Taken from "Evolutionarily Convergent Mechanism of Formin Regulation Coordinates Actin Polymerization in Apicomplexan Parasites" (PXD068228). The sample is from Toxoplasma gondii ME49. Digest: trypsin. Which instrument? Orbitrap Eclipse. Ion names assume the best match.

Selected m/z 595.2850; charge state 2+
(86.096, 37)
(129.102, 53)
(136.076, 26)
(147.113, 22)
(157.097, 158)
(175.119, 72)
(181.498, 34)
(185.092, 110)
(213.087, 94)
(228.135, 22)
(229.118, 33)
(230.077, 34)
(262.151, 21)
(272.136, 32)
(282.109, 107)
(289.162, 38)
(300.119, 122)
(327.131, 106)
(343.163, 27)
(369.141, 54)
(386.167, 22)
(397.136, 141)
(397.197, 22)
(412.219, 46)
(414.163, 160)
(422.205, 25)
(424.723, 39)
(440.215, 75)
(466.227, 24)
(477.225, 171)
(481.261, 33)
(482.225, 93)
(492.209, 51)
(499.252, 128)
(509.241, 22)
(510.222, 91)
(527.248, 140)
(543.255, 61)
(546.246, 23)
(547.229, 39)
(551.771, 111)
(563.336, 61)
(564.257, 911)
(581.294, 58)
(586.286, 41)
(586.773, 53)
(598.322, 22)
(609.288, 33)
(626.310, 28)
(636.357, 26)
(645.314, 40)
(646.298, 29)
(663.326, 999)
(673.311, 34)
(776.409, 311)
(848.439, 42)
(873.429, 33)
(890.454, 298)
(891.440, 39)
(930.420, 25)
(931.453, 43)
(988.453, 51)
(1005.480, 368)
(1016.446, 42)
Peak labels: 175.12 is y1, 289.16 is y2, 477.23 is y4, 564.26 is y5, 663.33 is y6, 776.41 is y7, 890.45 is y8, 1005.48 is y9, 551.77 is y10^2, 185.09 is b2, 300.12 is b3, 414.16 is b4, 527.25 is b5, 626.31 is b6, 272.14 is y2-17, 546.25 is y5-18, 547.23 is y5-17, 645.31 is y6-18, 646.30 is y6-17, 873.43 is y8-17, 988.45 is y9-17, 543.26 is y10-17^2, 282.11 is b3-18, 397.14 is b4-17, 509.24 is b5-18, 510.22 is b5-17, 609.29 is b6-17, 157.10 is a2, 386.17 is a4, 499.25 is a5, 598.32 is a6, 586.29 is p-18^2, 586.77 is p-17^2, 213.09 is internal PD, 228.14 is internal NL, 230.08 is internal DN, 327.13 is internal PDN, 343.16 is internal DNL, 440.22 is internal PDNL, 86.10 is Imm-L/I
Rank 1: SPDNLVSGMNR 0.99
Molecular formula: C47H80N16O18S; Calculated mass: 1188.5557 Da; Precursor mass error: -0.2 ppm; Share of listed intensity explained: 85%; Bonds covered: 9 of 10; Protein match: ATP-binding cassette sub-family E member 1, putative (TGME49_216790, A0A125YMA1); Position in protein: 560-570; Taxon: Toxoplasma gondii; Precursor neutral mass: 1188.555 Da